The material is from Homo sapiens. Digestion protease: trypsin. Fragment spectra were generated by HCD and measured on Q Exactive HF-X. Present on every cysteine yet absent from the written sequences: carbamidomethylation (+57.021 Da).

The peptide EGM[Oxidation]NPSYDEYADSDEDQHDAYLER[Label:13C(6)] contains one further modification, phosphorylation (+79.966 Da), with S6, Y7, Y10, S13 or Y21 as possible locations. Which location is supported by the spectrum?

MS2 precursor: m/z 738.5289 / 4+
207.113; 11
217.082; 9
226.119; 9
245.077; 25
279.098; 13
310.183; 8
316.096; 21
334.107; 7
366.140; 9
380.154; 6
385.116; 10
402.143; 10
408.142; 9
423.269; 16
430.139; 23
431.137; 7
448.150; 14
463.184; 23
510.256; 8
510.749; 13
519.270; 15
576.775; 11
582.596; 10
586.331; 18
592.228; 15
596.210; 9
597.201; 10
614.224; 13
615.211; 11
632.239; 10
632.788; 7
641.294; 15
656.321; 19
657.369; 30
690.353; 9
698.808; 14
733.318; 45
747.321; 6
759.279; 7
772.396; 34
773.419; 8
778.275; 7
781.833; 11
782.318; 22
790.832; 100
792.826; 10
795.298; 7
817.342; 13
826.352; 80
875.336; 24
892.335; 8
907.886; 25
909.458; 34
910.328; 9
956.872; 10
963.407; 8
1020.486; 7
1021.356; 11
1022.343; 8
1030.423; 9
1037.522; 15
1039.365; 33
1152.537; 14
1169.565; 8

Answer: S13 (EGM[Oxidation]NPSYDEYADS[Phospho]DEDQHDAYLER[Label:13C(6)]). Agreement with y12^2 at 782.318 and y14^2 at 875.336 is found for S13 but not for Y10. S13 fits y12^2 at 782.318, y14^2 at 875.336 and b9 at 1039.365; the alternative, Y7, fails to. Localization to S13 is in line with y12^2 at 782.318, y14^2 at 875.336 and b9 at 1039.365; localization to S6 is not.

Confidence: 99%
Annotated peaks:
- int DE-CO, 217.082
- int DE, 245.077
- int YD, 279.098
- y2, 310.183
- b3-H2O, 316.096
- b3, 334.107
- int YDE, 408.142
- y3, 423.269
- b4-H2O, 430.139
- b4, 448.150
- int PSYD, 463.184
- y8-H2O^2, 510.256
- y8-NH3^2, 510.749
- y9^2, 576.775
- y4, 586.331
- int PSYDE, 592.228
- b6-H2O, 614.224
- b6-NH3, 615.211
- b6, 632.239
- y10-NH3^2, 632.788
- y10^2, 641.294
- y5, 657.369
- y11^2, 698.808
- y12-H3PO4^2, 733.318
- y6, 772.396
- b7-NH3, 778.275
- y12^2, 782.318
- y13-H3PO4^2, 790.832
- b7, 795.298
- y14-H3PO4^2, 826.352
- y14^2, 875.336
- y15-H3PO4^2, 907.886
- y7, 909.458
- b8, 910.328
- y15^2, 956.872
- y8-NH3, 1020.486
- b9-H2O, 1021.356
- b9-NH3, 1022.343
- y8, 1037.522
- b9, 1039.365
- y9, 1152.537